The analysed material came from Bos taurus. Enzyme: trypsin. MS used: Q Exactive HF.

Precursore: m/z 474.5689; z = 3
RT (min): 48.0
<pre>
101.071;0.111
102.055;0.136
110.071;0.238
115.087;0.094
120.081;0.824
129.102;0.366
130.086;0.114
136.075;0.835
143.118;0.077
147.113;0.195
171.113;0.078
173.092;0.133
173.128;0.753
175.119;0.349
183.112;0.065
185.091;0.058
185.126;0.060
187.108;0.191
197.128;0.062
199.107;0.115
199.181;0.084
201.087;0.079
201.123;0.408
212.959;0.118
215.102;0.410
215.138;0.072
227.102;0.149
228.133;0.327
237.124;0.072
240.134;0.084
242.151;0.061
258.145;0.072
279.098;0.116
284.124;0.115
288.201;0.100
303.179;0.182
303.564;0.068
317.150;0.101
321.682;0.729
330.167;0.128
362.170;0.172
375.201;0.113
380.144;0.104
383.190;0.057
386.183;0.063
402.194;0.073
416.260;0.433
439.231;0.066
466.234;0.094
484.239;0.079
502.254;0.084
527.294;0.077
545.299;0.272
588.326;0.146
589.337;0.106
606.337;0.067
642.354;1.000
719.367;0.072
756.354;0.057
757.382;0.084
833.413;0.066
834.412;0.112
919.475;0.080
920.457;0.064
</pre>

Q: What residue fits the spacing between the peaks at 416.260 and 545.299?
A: The residue mass of glutamate (E) is 129.043, which matches the gap of 129.039.

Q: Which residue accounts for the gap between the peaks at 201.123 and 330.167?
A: The match is glutamate (E): gap 129.044, residue mass 129.043.

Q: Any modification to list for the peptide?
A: No.

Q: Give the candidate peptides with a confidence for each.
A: SLEATYDPELQR
Match confidence: confident

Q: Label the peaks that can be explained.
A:
175.119,y1 +R
303.179,y2 +Q
416.260,y3 +L
545.299,y4 +E
642.354,y5 +P
321.682,y5²⁺
757.382,y6 +D
920.457,y7 +Y
201.123,b2 +SL
330.167,b3 +E
502.254,b5 +AT
527.294,y4-H2O
183.112,b2-H2O
383.190,b4-H2O
484.239,b5-H2O
173.128,a2
173.092,internal AT
199.107,internal PE-CO
201.087,internal EA
227.102,internal PE
242.151,internal LQ
279.098,internal YD
380.144,internal TYD
101.071,Imm-Q
102.055,Imm-E
136.075,Imm-Y

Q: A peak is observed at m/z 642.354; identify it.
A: mz=642.354; ion=y5; description=the last 5 residues (PELQR), charge 1+

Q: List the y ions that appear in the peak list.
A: y1, y2, y3, y4, y5, y6 and y7.